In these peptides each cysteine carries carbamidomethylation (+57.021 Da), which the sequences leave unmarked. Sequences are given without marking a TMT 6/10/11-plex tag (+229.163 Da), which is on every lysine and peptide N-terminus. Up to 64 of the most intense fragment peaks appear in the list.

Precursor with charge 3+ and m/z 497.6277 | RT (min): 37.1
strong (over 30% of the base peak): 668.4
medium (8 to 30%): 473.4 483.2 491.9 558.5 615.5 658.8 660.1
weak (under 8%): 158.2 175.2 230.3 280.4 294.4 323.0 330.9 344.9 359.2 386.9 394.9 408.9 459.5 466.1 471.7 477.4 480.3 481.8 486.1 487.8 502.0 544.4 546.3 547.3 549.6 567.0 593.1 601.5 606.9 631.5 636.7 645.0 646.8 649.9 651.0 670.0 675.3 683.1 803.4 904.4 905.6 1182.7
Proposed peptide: KTQEGINSR, 99%
Mods: only the fixed ones
Elemental formula: C57[13C]8H113N17[15N]2O20
Theoretical neutral mass: 1489.8618 Da
Mass error: -0.4 ppm
Share of listed intensity explained: 36%
Backbone bonds with an ion: 8 of 8
Protein match: 60S ribosomal protein L30 (PAPYR_9459, A0ABQ8UCE6)
Observed mass: 1489.861 Da
Residues whose order the peaks leave open: none
Explained peaks: 294.4 [b1++]; 344.9 [b2++]; 408.9 [b3++]; 473.4 [b4++]; 491.9 [precursor-H2O+++]; 502.0 [b5++]; 546.3 [y5]; 547.3 [y5 isotope]; 558.5 [b6++]; 615.5 [b7++]; 649.9 [b8-H2O++]; 658.8 [b8++]; 675.3 [y6]; 803.4 [y7]; 904.4 [y8]; 905.6 [y8 isotope]

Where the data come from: Source organism: Paratrimastix pyriformis. Sample details: material: cells; tmt channels: differential centrifugation subcellular fractions (LOPIT). Digestion: trypsin. Fragmentation by CID; spectra measured on Orbitrap Fusion. Fragment m/z values are accurate only to about 0.5.